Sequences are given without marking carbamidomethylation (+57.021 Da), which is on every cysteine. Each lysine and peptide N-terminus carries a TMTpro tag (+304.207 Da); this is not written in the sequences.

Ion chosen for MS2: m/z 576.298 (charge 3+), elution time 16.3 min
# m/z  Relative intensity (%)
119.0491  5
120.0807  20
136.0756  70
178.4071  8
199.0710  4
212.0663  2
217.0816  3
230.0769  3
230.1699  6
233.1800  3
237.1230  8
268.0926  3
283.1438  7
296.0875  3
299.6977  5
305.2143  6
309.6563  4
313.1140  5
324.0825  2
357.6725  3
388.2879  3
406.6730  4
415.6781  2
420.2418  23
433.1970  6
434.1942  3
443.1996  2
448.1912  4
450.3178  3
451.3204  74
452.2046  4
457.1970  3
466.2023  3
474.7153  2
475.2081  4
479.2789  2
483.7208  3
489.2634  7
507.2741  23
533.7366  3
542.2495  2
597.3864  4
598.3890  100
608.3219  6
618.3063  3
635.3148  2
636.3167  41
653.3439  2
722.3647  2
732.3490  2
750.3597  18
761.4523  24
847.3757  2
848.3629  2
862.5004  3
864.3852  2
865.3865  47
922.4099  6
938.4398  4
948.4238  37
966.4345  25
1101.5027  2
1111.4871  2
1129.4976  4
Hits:
1. DSENDTYFK, almost certain
PTMs: only the fixed ones; Calculated monoisotopic mass: 1725.8707 Da; Explained intensity: 82%; Cleavages seen: 8 of 8; Observed mass: 1725.872 Da
What each peak is:
598.39,y2
451.32,y1
136.08,immonium Y
865.39,b5
636.32,b3
948.42,b6-H2O
966.43,b6
761.45,y3
507.27,b2
420.24,b1
120.08,immonium F
750.36,b4
489.26,y5^2
305.21,intact tag
608.32,a3
299.70,y2^2
199.07,SE-H2O internal
938.44,a6
1129.50,b7
618.31,b3-H2O
230.08,ND internal
862.50,y4
217.08,SE internal
1101.50,a7
847.38,b5-H2O
479.28,a2
722.36,a4
1111.49,b7-H2O
848.36,b5-NH3
732.35,b4-H2O

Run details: Taxon: Homo sapiens. The digest was prepared with trypsin. Measured on Orbitrap Fusion Lumos (HCD).